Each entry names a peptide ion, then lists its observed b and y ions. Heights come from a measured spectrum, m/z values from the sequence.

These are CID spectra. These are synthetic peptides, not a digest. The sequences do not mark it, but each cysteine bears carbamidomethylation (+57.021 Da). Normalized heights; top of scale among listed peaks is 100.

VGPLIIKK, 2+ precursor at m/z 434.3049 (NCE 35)
147.113   6% <y_1>,
157.097   3% <b_2>,
254.150   2% <b_3>,
275.208   3% <y_2>,
356.260   100% <y_6++>,
361.252   1% <b_7++>,
367.234   3% <b_4>,
384.771   50% <y_7++>,
388.292   10% <y_3>,
480.318   7% <b_5>,
501.376   13% <y_4>,
593.402   6% <b_6>,
614.460   5% <y_5>,
711.513   14% <y_6>,
721.497   6% <b_7>,
768.534   13% <y_7>

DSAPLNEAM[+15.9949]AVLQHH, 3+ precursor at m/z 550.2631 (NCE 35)
203.066   2% <b_2>,
274.103   2% <b_3>,
461.732   1% <y_8++>,
534.278   2% <y_4>,
583.275   4% <y_10++>,
639.817   3% <y_11++>,
688.343   100% <y_12++>,
723.862   26% <y_13++>

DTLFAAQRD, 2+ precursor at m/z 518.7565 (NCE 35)
217.082   5% <b_2>,
280.643   2% <y_5++>,
290.146   11% <y_2>,
330.166   18% <b_3>,
354.177   3% <y_6++>,
410.719   26% <y_7++>,
418.204   23% <y_3>,
452.238   100% <b_8++>,
461.243   5% <y_8++>,
477.234   30% <b_4>,
489.242   47% <y_4>,
548.271   23% <b_5>,
560.279   65% <y_5>,
619.309   16% <b_6>,
707.347   55% <y_6>,
747.367   8% <b_7>,
820.431   11% <y_7>,
903.468   3% <b_8>

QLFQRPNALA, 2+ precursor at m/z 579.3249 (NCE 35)
203.139   4% <y_2>,
242.150   8% <b_2>,
389.218   8% <b_3>,
458.754   8% <y_8++>,
478.259   28% <b_8++>,
485.272   20% <y_5>,
517.277   12% <b_4>,
534.801   100% <b_9++>,
641.373   20% <y_6>,
673.378   12% <b_5>,
769.432   16% <y_7>,
770.431   4% <b_6>,
916.500   32% <y_8>,
955.511   4% <b_8>

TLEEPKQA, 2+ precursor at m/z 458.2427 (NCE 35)
215.139   41% <b_2>,
218.114   2% <y_2>,
222.134   2% <y_4++>,
344.182   13% <b_3>,
346.208   2% <y_3>,
349.690   2% <b_6++>,
351.177   6% <y_6++>,
407.719   4% <y_7++>,
413.719   8% <b_7++>,
443.261   38% <y_4>,
473.224   13% <b_4>,
570.277   1% <b_5>,
572.304   30% <y_5>,
698.372   13% <b_6>,
701.346   100% <y_6>,
826.430   5% <b_7>